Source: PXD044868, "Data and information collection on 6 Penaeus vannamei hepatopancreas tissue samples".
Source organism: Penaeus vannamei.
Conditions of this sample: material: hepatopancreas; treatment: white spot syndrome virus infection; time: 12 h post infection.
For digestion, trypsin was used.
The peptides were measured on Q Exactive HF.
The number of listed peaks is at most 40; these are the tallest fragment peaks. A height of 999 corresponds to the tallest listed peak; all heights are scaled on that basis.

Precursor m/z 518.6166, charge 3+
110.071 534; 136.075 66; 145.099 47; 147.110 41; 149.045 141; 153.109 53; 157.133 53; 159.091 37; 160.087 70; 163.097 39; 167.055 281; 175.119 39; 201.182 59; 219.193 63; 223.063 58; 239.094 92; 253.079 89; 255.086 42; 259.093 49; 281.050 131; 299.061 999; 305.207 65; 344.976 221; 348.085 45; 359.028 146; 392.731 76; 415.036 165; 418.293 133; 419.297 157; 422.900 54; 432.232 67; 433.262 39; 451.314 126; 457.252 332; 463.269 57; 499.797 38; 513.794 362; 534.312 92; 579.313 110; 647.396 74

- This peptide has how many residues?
  Number of residues: 12.

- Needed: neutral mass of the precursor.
  Multiplying (m/z − 1.00728) by 3 gives a neutral mass of 1552.828 Da.

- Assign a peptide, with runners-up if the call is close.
  [+304.2054]-GTAIHELMHAIG
Confidence: 95%

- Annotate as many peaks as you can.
  110.071 = immonium H, 513.794 = b7(2+), 457.252 = b6(2+), 579.313 = b8(2+), 534.312 = b3, 392.731 = b5(2+), 647.396 = b4

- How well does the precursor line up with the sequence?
  Theoretical m/z = 518.6186, thus error = -3.8 ppm.

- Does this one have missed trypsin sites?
  It has none.

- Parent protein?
  Metalloendopeptidase (C7M84_020532, A0A3R7QAF3), residues 147 to 158.